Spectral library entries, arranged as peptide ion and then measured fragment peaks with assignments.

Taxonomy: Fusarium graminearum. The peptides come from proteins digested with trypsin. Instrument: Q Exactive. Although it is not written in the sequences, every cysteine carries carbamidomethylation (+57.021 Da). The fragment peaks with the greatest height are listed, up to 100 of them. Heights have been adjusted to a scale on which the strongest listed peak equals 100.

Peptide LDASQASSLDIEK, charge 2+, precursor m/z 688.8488
101.072 14 Q immonium
102.055 3 E immonium
105.067 4
129.103 8 y1-H2O
130.087 5 y1-NH3
131.082 5 int. AS-CO
141.102 3
147.114 13 y1
157.134 4
159.077 13 int. AS
168.167 3
181.061 3
183.113 9
187.071 9 int. DA
200.102 5 int. QA
201.124 31 a2
210.026 3
216.098 14 int. SQ
229.119 100 b2
240.134 4
256.094 6 int. DAS-H2O
258.145 15 y2-H2O
269.125 9 int. ASQ-H2O
274.104 6 int. DAS
276.156 12 y2
287.136 10 int. ASQ
300.155 26 b3
313.184 3
316.151 4 int. SLD
321.238 3
341.182 7
342.167 4
351.166 6
357.140 5
358.168 8
359.194 3 a4
369.177 10 b4-H2O
384.151 3
387.189 6 b4
389.241 16 y3
402.163 5 int. DASQ
403.181 10 int. SSLD
426.199 4
452.216 4
473.203 3
474.224 6
486.754 8 y9-H2O^2
497.240 6 b5-H2O
504.268 16 y4
515.250 3 b5
516.272 4
584.273 3
585.251 5
587.300 4
617.347 10 y5
704.386 18 y6
791.417 51 y7
844.438 4 y8-H2O
862.455 67 y8
972.493 8
973.485 21 y9-NH3
978.786 3
990.520 15 y9
991.506 5
1042.496 3
1077.545 26 y10
1109.489 4
1148.585 14 y11
1263.602 10 y12
Confidence: very high

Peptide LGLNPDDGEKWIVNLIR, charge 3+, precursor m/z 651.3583
141.103 4
143.118 15 a2
147.113 2
155.118 2
157.050 7
159.092 10 W immonium
171.113 21 b2
175.120 19 y1
178.053 2
183.113 12
185.093 4 int. PD-CO
195.076 2
200.140 6 int. LN-CO
210.025 3
211.108 3
212.103 3 int. NP
213.088 6 int. PD
223.108 2
225.196 3
228.135 14 int. LN
239.176 4
240.135 10
266.188 3 b3-H2O
272.177 5 int. WI-CO
284.198 9 b3
285.157 12 int. GLN
288.204 6 y2
300.170 4 int. WI
301.131 2
302.100 3 int. DGE
327.204 3 int. IVN
328.114 13 int. PDD
341.218 4 int. NLI
353.219 6
359.030 5
370.244 2 a4
385.136 5 int. PDDG
398.239 9 b4
401.290 8 y3
408.108 2
414.214 6
430.198 2 int. DGEK
442.158 5 int. NPDD
468.178 3
486.185 6
496.165 2
514.181 18 int. PDDGE
515.331 24 y4
518.947 3
519.284 9
521.334 3 y8^2
527.294 3
614.401 54 y5
614.867 4
642.270 11
660.319 2
671.878 13 y11^2
721.292 9
723.261 2
727.485 47 y6
729.388 13 y12^2
729.501 2
768.916 8 y13-H2O^2
777.920 95 y13^2
778.420 100 y13^2 isotope
800.345 3
810.340 5
817.426 2
825.939 5 y14-H2O^2
826.434 9 y14-NH3^2
828.357 5
834.942 21 y14^2
835.441 27 y14^2 isotope
868.363 6
891.983 5
892.499 2
913.565 64 y7
919.995 11 y16^2
920.495 17 y16^2 isotope
941.445 3
942.436 2
943.419 3
948.405 3
1020.515 3
1041.668 20 y8
1042.657 11
1043.674 3
1048.468 2
1052.490 2
1149.523 4
1170.698 4 y9
1227.731 16 y10
1228.718 7
1342.744 8 y11
1457.810 8
1458.760 4
1492.468 2
1554.849 8
1791.759 2
1817.693 2
Confidence: very high